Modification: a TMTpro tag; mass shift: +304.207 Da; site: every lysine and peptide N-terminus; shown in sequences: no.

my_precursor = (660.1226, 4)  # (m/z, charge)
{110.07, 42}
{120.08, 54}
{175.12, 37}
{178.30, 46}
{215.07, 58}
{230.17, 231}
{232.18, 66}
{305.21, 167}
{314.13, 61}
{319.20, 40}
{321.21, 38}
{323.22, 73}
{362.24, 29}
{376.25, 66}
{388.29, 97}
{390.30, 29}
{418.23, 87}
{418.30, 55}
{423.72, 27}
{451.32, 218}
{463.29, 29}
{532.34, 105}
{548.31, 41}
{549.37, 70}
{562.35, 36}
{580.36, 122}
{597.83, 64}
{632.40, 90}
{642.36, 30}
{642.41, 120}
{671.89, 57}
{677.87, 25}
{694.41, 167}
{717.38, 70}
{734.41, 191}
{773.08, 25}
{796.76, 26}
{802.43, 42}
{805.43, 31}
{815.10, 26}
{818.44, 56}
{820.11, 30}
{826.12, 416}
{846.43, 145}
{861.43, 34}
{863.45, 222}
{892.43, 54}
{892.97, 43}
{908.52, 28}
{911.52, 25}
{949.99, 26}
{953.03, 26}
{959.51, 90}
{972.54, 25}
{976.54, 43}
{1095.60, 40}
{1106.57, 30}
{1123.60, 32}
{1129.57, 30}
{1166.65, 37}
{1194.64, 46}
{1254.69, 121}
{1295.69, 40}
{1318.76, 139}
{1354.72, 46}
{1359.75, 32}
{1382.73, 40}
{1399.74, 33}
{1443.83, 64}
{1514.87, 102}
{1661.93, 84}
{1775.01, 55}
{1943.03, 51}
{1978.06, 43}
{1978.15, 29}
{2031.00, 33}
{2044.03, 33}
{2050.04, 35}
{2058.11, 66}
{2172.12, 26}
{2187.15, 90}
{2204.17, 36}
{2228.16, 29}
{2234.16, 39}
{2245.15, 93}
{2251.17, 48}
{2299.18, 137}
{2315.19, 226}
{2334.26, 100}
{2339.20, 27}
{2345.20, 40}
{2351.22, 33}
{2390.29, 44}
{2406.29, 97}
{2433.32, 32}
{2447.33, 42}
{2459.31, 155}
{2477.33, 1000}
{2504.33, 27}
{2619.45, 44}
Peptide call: ASRDEIFATSKENEK [0.99]
PTMs: only the fixed ones
Formula: C96[13C]21H192N24[15N]6O37
Matched intensity: 33%
Neutral mass: 2636.461 Da
Order not fixed by the main ion series: R3-D4, K11-E12
Assigned peaks: 863.45 (b5), 451.32 (y1), 734.41 (b4), 305.21 (cleaved tag), 694.41 (y3), 846.43 (b5-17), 580.36 (y2), 1514.87 (y8), 959.51 (b6-17), 2187.15 (b14), 1661.93 (y9), 717.38 (b4-17), 376.25 (b1), 2058.11 (b13), 1443.83 (y7), 597.83 (b8^2+), 671.89 (y6^2+), 1775.01 (y10), 120.08 (imm F), 1194.64 (b8), 1354.72 (a10), 976.54 (b6), 1382.73 (b10), 1295.69 (b9), 1166.65 (a8), 562.35 (y2-18), 1123.60 (b7), 805.43 (y4-18), 1106.57 (b7-17), 463.29 (b2), 423.72 (b5-17^2+), 972.54 (b12^2+)

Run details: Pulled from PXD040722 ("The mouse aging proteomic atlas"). The sample analysed here came from Mus musculus. The sample: strain: C57BL/6J; genotype: wild type; mixed in run: ages 6, 15, 24 and 30 months. The digest was prepared with trypsin. MS/MS acquired on Orbitrap Fusion Lumos.